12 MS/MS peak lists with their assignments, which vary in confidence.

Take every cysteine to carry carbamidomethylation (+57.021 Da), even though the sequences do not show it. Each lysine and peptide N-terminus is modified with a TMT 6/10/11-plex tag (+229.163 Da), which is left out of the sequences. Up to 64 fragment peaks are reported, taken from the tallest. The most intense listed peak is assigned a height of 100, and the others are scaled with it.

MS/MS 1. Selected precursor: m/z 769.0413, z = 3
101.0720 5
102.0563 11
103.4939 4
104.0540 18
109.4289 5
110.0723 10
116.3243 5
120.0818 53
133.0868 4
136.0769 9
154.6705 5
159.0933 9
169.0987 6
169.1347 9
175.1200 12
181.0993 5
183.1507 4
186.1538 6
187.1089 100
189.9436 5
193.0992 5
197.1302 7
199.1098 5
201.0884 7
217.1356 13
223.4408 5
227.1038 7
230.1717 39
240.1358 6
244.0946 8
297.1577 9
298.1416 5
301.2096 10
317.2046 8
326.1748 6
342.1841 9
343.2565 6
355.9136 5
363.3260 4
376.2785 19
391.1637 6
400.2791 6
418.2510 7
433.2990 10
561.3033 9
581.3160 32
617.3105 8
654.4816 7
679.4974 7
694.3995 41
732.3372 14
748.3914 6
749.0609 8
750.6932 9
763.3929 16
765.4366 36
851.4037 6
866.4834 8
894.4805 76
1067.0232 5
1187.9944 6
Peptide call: STYIAEPPFFQDFSMQPA
Confidence in the match: 90%
Modified residues: only the fixed ones; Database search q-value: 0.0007; Precursor neutral mass: 2304.102 Da
Fragment annotation: 101.0720 (immonium Q), 102.0563 (immonium E), 104.0540 (immonium M), 120.0818 (immonium F), 136.0769 (immonium Y), 169.0987 (y2-H2O), 187.1089 (y2), 199.1098 (int EP-CO), 201.0884 (int AE), 227.1038 (int EP), 230.1717 (intact tag), 244.0946 (int QD), 297.1577 (y3-H2O), 298.1416 (y3-NH3), 317.2046 (b1), 342.1841 (int PPF), 391.1637 (int FQD), 418.2510 (b2), 581.3160 (b3), 617.3105 (int PPFFQ), 694.3995 (b4), 732.3372 (int PPFFQD), 765.4366 (b5), 866.4834 (a6), 894.4805 (b6)

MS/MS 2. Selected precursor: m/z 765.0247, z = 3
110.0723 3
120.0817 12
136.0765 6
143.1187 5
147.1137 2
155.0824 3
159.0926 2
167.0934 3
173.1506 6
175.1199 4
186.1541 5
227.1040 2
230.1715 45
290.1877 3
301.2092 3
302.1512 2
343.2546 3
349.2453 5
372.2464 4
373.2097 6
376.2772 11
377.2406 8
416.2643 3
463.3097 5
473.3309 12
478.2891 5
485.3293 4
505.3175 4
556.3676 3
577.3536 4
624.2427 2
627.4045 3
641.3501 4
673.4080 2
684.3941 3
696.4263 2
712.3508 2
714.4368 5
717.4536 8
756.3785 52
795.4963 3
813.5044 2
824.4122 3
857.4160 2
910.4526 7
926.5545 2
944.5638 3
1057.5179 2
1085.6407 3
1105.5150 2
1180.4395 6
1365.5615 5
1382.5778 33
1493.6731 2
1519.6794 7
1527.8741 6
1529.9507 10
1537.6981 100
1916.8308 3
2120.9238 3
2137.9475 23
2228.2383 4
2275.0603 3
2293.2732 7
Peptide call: not identified
Precursor neutral mass: 2292.052 Da

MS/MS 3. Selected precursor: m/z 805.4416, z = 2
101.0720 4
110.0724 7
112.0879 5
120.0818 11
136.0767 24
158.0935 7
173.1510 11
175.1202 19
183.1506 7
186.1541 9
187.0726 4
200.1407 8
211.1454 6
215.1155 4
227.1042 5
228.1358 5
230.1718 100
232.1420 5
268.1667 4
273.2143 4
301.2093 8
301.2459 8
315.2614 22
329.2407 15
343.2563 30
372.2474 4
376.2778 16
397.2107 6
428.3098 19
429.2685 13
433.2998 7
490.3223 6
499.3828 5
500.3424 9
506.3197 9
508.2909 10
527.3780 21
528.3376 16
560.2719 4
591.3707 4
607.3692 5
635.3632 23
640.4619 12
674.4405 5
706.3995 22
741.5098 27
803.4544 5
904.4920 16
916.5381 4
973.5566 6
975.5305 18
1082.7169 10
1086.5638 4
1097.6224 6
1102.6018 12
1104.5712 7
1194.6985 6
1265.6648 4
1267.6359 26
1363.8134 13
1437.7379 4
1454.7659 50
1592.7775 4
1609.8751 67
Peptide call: IYEAPLGEYIGR
Confidence in the match: 99%
Modified residues: only the fixed ones; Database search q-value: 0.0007; Precursor neutral mass: 1608.869 Da
Fragment annotation: 112.0879 (immonium R-NH3), 136.0767 (immonium Y), 158.0935 (y1-NH3), 175.1202 (y1), 215.1155 (y2-NH3), 230.1718 (intact tag), 232.1420 (y2), 268.1667 (int PLG), 315.2614 (a1), 343.2563 (b1), 397.2107 (int PLGE), 506.3197 (b2), 508.2909 (y4), 560.2719 (int PLGEY), 607.3692 (a3), 635.3632 (b3), 706.3995 (b4), 803.4544 (b5), 904.4920 (y8), 916.5381 (b6), 973.5566 (b7), 975.5305 (y9), 1086.5638 (y10-H2O), 1102.6018 (b8), 1104.5712 (y10), 1265.6648 (b9), 1267.6359 (y11), 1609.8751 (prec)

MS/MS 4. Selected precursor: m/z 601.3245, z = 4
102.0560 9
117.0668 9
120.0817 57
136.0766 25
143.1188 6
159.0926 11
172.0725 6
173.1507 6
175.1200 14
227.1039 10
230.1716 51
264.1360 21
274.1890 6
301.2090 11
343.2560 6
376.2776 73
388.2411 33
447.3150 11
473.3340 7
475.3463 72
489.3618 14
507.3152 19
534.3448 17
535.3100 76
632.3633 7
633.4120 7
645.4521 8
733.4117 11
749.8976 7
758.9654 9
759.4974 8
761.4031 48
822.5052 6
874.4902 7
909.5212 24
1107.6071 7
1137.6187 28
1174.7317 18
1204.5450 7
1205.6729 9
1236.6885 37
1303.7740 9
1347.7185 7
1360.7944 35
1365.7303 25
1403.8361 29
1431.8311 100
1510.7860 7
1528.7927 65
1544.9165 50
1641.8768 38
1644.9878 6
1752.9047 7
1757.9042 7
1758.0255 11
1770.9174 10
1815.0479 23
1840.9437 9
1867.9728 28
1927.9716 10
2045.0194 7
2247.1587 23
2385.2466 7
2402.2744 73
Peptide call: ASFPEIYEVPLLGGQSAK plus a potassium ion in place of a proton (+37.956 Da), site not determined
Confidence in the match: 90%
Precursor neutral mass: 2401.269 Da
Fragment annotation: 102.0560 (immonium E), 120.0817 (immonium F), 136.0766 (immonium Y), 227.1039 (int PE), 230.1716 (intact tag), 301.2090 (b1), 376.2776 (y1), 388.2411 (b2), 447.3150 (y2), 507.3152 (a3), 534.3448 (y3), 535.3100 (b3), 632.3633 (b4), 733.4117 (a5), 761.4031 (b5), 874.4902 (b6), 1204.5450 (b8), 1347.7185 (y11-H2O), 1365.7303 (y11), 1510.7860 (y12-H2O), 1528.7927 (y12), 1641.8768 (y13), 1752.9047 (y14-H2O), 1770.9174 (y14), 1867.9728 (y15), 2402.2744 (prec)

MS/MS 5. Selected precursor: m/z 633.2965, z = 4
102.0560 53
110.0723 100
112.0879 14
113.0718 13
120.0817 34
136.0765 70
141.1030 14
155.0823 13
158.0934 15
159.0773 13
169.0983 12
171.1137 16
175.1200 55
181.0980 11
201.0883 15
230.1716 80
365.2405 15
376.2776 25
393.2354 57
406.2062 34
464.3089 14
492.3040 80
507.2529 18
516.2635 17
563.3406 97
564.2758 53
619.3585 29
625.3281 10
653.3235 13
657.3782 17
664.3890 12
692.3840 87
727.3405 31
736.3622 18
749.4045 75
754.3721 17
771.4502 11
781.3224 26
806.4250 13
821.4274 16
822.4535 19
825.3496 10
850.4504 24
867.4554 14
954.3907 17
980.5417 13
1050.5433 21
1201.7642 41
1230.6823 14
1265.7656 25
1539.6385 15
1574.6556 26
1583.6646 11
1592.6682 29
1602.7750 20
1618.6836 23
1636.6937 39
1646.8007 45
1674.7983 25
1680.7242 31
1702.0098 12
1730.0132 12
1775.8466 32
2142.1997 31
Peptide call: YVAEGTPTVVFGGEEYGTGSSR with a calcium ion in place of two protons (+37.947 Da); the site is not settled
Confidence in the match: 90%
Precursor neutral mass: 2529.157 Da
Fragment annotation: 102.0560 (immonium E), 112.0879 (immonium R-NH3), 120.0817 (immonium F), 136.0765 (immonium Y), 158.0934 (y1-NH3), 159.0773 (int GT), 171.1137 (int VA), 175.1200 (y1), 201.0883 (int AE), 230.1716 (intact tag), 365.2405 (a1), 393.2354 (b1), 406.2062 (y4), 464.3089 (a2), 492.3040 (b2), 507.2529 (y5), 563.3406 (b3), 564.2758 (y6), 664.3890 (a4), 692.3840 (b4), 727.3405 (y7), 749.4045 (b5), 822.4535 (a6), 850.4504 (b6), 1583.6646 (y15), 1646.8007 (a14), 1674.7983 (b14), 1680.7242 (y16)

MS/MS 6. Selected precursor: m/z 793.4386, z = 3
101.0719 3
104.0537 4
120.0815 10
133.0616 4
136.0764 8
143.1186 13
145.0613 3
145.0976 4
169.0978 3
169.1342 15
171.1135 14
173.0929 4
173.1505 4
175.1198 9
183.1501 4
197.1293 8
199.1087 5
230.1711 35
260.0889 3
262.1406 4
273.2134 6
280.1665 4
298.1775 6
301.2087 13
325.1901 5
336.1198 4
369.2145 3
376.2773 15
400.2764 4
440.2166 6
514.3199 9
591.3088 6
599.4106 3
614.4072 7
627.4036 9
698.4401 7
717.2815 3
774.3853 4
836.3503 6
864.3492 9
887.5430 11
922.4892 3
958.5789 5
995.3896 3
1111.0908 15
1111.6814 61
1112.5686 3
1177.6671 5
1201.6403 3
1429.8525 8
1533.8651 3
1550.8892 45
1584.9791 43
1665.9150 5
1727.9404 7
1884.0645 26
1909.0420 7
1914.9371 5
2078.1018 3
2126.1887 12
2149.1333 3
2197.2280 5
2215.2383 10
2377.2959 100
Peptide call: AAEESGVATRPIKDLEAY
Confidence in the match: 25%
Alternative assignments: another sequence or form (confidence 75%)
Precursor neutral mass: 2377.294 Da
Fragment annotation: 136.0764 (immonium Y), 230.1711 (intact tag), 273.2134 (a1), 301.2087 (b1), 774.3853 (b6), 1177.6671 (y8), 1201.6403 (b10), 1884.0645 (b14), 2078.1018 (y17), 2126.1887 (b16), 2197.2280 (b17)

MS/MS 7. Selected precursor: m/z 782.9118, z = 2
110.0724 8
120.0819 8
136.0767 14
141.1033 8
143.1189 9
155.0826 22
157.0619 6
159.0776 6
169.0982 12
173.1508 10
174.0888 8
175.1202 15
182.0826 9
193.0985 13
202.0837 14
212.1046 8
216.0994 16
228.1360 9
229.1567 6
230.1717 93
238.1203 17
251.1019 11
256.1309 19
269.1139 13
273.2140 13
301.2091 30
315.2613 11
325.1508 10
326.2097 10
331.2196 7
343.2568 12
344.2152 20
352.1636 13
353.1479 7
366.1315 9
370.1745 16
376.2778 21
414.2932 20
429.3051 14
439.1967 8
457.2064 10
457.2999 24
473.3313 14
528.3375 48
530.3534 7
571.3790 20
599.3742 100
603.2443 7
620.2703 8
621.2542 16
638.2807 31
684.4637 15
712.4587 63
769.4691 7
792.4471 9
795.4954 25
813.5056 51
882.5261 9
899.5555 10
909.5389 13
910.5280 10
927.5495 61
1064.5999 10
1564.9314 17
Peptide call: ALNAITNPGTNSY
Confidence in the match: 99%
Modified residues: only the fixed ones; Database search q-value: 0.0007; Precursor neutral mass: 1563.809 Da
Fragment annotation: 136.0767 (immonium Y), 155.0826 (int PG), 159.0776 (int GT), 174.0888 (int NS-CO), 182.0826 (y1), 202.0837 (int NS), 212.1046 (int NP), 216.0994 (int TN), 228.1360 (int LN), 230.1717 (intact tag), 238.1203 (int PGT-H2O), 251.1019 (y2-H2O), 256.1309 (int PGT), 269.1139 (y2), 273.2140 (a1), 301.2091 (b1), 366.1315 (y3-NH3), 370.1745 (int TNPG), 414.2932 (b2), 457.2064 (int PGTNS), 528.3375 (b3), 571.3790 (a4), 599.3742 (b4), 620.2703 (y6-H2O), 621.2542 (y6-NH3), 638.2807 (y6), 684.4637 (a5), 712.4587 (b5), 795.4954 (b6-H2O), 813.5056 (b6), 899.5555 (a7), 909.5389 (b7-H2O), 910.5280 (b7-NH3), 927.5495 (b7), 1064.5999 (b9-NH3)

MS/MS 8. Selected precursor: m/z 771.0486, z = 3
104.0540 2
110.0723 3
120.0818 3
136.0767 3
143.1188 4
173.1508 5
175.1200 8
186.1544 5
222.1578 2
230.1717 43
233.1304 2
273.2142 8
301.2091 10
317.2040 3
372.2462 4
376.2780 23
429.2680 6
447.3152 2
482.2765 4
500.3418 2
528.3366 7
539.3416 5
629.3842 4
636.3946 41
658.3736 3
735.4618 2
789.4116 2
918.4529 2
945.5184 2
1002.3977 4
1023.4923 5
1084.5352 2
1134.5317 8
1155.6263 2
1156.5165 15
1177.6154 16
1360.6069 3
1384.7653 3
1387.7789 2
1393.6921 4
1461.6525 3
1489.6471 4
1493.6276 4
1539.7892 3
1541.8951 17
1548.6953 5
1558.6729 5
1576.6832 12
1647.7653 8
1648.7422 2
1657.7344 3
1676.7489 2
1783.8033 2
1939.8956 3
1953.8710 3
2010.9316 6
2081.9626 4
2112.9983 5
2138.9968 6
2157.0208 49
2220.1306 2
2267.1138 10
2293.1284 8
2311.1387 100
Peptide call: AAGVTCETDMTTSVPYK, carrying a sodium ion in place of a proton (+21.982 Da) at an undetermined site
Confidence in the match: 90%
Precursor neutral mass: 2310.124 Da
Fragment annotation: 104.0540 (immonium M), 136.0767 (immonium Y), 230.1717 (intact tag), 273.2142 (a1), 301.2091 (b1), 372.2462 (b2), 376.2780 (y1), 429.2680 (b3), 500.3418 (a4), 528.3366 (b4), 539.3416 (y2), 629.3842 (b5), 636.3946 (y3), 735.4618 (y4), 789.4116 (b6), 918.4529 (b7), 1155.6263 (y8), 1156.5165 (b9), 1393.6921 (y10), 1461.6525 (a12), 1489.6471 (b12), 1548.6953 (a13), 1558.6729 (b13-H2O), 1576.6832 (b13), 1657.7344 (b14-H2O), 1783.8033 (y13), 1939.8956 (y15), 2010.9316 (y16), 2311.1387 (prec)

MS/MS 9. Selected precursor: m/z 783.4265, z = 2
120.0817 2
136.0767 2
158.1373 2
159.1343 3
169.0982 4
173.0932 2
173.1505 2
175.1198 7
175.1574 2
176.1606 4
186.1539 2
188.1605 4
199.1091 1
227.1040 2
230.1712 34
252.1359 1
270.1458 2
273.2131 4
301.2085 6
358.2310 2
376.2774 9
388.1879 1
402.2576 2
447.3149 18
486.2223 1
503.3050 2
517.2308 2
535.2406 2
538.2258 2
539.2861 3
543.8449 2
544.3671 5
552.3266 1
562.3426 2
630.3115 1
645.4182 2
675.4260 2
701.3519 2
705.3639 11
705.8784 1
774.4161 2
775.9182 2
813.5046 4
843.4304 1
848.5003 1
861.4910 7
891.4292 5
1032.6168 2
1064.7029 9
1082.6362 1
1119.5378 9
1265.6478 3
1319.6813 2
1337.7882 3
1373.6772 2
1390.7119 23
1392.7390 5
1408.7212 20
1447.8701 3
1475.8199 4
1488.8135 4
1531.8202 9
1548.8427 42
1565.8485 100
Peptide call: ATTSDGQ(+0.98)LDAK
Confidence in the match: 98%
Modified residues: deamidation on Q7; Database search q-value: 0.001; Precursor neutral mass: 1564.838 Da
Fragment annotation: 230.1712 (intact tag), 273.2131 (a1), 301.2085 (b1), 376.2774 (y1), 402.2576 (b2), 447.3149 (y2), 503.3050 (b3), 562.3426 (y3), 675.4260 (y4), 705.3639 (b5), 774.4161 (prec-H2O++), 861.4910 (y6), 891.4292 (b7), 1119.5378 (b9), 1265.6478 (y10), 1565.8485 (prec)

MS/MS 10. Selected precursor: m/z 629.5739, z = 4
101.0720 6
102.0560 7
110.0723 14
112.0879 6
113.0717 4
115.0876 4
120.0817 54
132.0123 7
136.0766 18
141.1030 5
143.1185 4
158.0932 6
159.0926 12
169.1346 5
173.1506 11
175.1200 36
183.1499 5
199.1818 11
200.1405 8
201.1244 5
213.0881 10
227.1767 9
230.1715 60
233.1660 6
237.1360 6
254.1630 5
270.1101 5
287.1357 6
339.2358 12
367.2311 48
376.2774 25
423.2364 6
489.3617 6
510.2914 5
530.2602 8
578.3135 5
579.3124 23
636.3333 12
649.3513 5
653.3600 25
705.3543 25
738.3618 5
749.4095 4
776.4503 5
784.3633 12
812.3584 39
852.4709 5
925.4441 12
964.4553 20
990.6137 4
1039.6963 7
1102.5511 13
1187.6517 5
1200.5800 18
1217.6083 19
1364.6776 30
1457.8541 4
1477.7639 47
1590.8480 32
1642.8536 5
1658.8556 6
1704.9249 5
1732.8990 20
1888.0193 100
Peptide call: HP(+15.99)DGCLLLFPRPEWETFR
Confidence in the match: 55%
Alternative assignments: another sequence or form (confidence 45%)
Precursor neutral mass: 2514.266 Da
Fragment annotation: 102.0560 (immonium E), 110.0723 (immonium H), 112.0879 (immonium R-NH3), 120.0817 (immonium F), 158.0932 (y1-NH3), 159.0926 (immonium W), 175.1200 (y1), 199.1818 (int LL-CO), 227.1767 (int LL), 230.1715 (intact tag), 254.1630 (int PR), 339.2358 (a1), 367.2311 (b1), 423.2364 (y3), 738.3618 (y5), 784.3633 (a5), 812.3584 (b5), 852.4709 (y13++), 925.4441 (b6), 964.4553 (y7), 1102.5511 (y8-H2O), 1200.5800 (y9-NH3), 1217.6083 (y9), 1364.6776 (y10), 1477.7639 (y11), 1590.8480 (y12)

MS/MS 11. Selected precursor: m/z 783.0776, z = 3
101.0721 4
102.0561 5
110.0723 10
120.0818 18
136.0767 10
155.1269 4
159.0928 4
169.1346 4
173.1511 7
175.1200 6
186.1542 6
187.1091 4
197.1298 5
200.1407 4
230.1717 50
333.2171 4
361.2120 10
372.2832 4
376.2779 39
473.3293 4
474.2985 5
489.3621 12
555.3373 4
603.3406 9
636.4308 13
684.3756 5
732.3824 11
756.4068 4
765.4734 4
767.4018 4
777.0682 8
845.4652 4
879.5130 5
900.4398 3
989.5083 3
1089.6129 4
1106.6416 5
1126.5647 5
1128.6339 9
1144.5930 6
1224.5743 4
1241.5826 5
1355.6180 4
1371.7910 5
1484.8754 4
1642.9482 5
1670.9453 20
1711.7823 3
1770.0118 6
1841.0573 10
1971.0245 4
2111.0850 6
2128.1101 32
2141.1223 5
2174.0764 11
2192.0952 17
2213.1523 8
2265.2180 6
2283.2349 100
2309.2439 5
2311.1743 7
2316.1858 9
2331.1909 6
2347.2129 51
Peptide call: M(+15.99)LEEIGSVDNINEFIK plus a sodium ion in place of a proton (+21.982 Da), site not determined
Confidence in the match: 90%
Precursor neutral mass: 2346.211 Da
Fragment annotation: 102.0561 (immonium E), 120.0818 (immonium F), 230.1717 (intact tag), 376.2779 (y1), 489.3621 (y2), 555.3373 (b3-CH4SO), 636.4308 (y3), 765.4734 (y4), 777.0682 (prec-H2O+++), 879.5130 (y5), 1089.6129 (y7-NH3), 1106.6416 (y7), 1126.5647 (b8), 1241.5826 (b9), 1355.6180 (b10), 1711.7823 (b13), 1971.0245 (y15), 2347.2129 (prec)

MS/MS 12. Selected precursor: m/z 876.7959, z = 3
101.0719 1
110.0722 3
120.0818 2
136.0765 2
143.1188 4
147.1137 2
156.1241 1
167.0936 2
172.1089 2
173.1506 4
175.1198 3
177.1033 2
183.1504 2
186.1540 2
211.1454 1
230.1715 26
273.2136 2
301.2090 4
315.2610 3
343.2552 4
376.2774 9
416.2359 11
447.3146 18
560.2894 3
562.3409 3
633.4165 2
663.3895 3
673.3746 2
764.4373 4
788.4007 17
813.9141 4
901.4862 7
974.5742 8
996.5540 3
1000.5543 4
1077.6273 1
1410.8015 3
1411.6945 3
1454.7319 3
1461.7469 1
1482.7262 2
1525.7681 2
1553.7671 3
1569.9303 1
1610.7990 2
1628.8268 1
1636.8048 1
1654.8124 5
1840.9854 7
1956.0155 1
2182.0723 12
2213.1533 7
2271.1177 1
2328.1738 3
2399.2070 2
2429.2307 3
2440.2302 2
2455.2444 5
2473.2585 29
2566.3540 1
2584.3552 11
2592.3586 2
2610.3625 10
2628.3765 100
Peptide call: no confident match
Precursor neutral mass: 2627.366 Da

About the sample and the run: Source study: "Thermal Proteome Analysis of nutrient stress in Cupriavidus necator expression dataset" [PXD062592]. The specimen is from Cupriavidus necator H16. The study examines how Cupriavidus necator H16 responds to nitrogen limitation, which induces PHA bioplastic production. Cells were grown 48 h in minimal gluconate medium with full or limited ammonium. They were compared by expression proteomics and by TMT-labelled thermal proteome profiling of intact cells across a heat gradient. Digest: trypsin. Instrument: Q Exactive. Multiply charged fragments may be listed at their singly charged m/z, since the data were charge-deconvoluted.